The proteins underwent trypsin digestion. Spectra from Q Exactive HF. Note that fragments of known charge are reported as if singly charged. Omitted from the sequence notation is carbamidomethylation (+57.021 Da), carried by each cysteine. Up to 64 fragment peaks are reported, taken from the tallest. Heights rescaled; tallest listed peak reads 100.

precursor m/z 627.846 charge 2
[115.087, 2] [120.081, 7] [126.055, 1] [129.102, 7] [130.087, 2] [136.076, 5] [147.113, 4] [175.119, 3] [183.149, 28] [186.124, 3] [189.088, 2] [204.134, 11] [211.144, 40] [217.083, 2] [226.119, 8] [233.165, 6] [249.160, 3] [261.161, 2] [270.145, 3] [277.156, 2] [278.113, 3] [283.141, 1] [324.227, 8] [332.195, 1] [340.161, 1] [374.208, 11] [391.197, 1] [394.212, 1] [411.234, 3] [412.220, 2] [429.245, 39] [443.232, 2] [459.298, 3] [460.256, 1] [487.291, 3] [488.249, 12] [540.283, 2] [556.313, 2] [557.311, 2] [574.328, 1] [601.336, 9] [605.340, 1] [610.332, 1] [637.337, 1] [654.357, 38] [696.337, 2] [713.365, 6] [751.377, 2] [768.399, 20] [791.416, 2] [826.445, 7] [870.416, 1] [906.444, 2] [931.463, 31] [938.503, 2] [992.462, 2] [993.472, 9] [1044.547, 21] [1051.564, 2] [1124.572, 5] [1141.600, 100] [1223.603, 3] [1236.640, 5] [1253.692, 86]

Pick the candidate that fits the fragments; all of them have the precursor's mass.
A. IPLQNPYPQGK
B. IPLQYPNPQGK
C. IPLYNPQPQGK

Answer: C
Number of matched b and y ions: 11 for A, 11 for B and 15 for C.

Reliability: very high, 99%
Explained peaks: y1-H2O+ 129.10, y1-NH3+ 130.09, imm Y 136.08, y1+ 147.11, a2+ 183.15, y2-H2O+ 186.12, y2+ 204.13, b2+ 211.14, int PQ 226.12, int LY-CO 249.16, int LY 277.16, int YN 278.11, int PQG 283.14, b3+ 324.23, y3+ 332.20, int NPQ 340.16, int PLY 374.21, int LYN 391.20, y4-H2O+ 411.23, y4-NH3+ 412.22, y4+ 429.25, a4+ 459.30, b4+ 487.29, int PLYN 488.25, y5-NH3+ 540.28, b5+ 601.34, y6-NH3+ 637.34, y6+ 654.36, int PLYNPQ 713.37, y7-NH3+ 751.38, y7+ 768.40, b7+ 826.45, y8+ 931.46, y9+ 1044.55, b9+ 1051.56, y10-NH3+ 1124.57, y10+ 1141.60